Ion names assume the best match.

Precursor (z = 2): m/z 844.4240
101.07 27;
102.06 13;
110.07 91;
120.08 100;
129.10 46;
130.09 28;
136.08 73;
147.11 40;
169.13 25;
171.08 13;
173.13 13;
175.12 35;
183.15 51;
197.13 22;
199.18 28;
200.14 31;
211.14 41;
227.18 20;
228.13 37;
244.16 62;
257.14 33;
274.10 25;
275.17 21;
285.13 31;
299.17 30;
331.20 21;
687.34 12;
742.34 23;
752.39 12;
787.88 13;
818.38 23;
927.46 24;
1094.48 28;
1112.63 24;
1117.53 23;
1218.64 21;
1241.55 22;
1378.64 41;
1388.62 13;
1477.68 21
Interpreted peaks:
  101.07 Q immonium
  120.08 F immonium
  129.10 y1-H2O
  130.09 y1-NH3
  147.11 y1
  183.15 a2
  211.14 b2
  275.17 y2
  687.34 y7
  787.88 y16++
  818.38 y8
  1117.53 y11
  1378.64 y14
Candidates, best first:
* LPVGGFADLMGSNGPQK - confident
Mods: none
Formula: C74H118N20O23S
Error: -3.8 ppm
Bond coverage: 8 of 16
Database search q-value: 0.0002
From protein: E3 ubiquitin-protein ligase Itchy homolog (ITCH, Q96J02)
Residues: 837-853
Measured neutral mass: 1686.833 Da
Order taken from the database: G4-F6, A7-L9, G11-P15

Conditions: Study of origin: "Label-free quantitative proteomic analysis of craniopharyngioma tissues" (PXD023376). The biological source of the sample is Homo sapiens. Cleaved with trypsin. Instrument used: Q Exactive Plus. Fragmentation used: HCD.